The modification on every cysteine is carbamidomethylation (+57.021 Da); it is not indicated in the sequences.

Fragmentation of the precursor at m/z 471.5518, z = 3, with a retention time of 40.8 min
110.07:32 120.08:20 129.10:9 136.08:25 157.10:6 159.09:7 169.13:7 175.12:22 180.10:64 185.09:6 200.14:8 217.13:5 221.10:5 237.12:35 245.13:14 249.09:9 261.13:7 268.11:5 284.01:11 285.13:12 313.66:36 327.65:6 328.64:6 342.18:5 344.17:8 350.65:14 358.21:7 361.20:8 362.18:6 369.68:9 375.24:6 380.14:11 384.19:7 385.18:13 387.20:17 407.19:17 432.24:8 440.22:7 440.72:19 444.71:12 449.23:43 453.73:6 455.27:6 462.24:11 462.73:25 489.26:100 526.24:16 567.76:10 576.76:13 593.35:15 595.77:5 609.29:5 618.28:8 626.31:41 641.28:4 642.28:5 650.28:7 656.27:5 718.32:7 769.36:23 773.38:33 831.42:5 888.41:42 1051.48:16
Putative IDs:
1. IM(+15.99)TYDFHGAWR, almost certain, 99%
Modifications: oxidation on M2
Formula: C65H89N17O17S
Calculated monoisotopic mass: 1411.6343 Da
Bond coverage: 10 of 10
Protein match: Chitinase-3-like protein 1 (CHI3L1, P36222)
Organism: Homo sapiens
Observed mass: 1411.634 Da
Residues whose order the peaks leave open: none
Ions assigned: y4 489.26, y7 888.41, y5 626.31, y5^2 313.66, y6 773.38, imm H 110.07, imm Y 136.08, y1 175.12, imm F 120.08, y6^2 387.20, y8^2 526.24, y8 1051.48, y9^2 576.76, y7^2 444.71, FH internal 285.13, TYD internal 380.14, y9-H2O^2 567.76, M(+15.99)T internal 249.09, y10-CH4SO^2 618.28, y2 361.20, y3 432.24, b2 261.13, y10^2 650.28, imm W 159.09, M(+15.99)T-CO internal 221.10, y5-NH3 609.29, y10-H2O^2 641.28

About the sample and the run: Species: Homo sapiens. How were the ions fragmented? By HCD.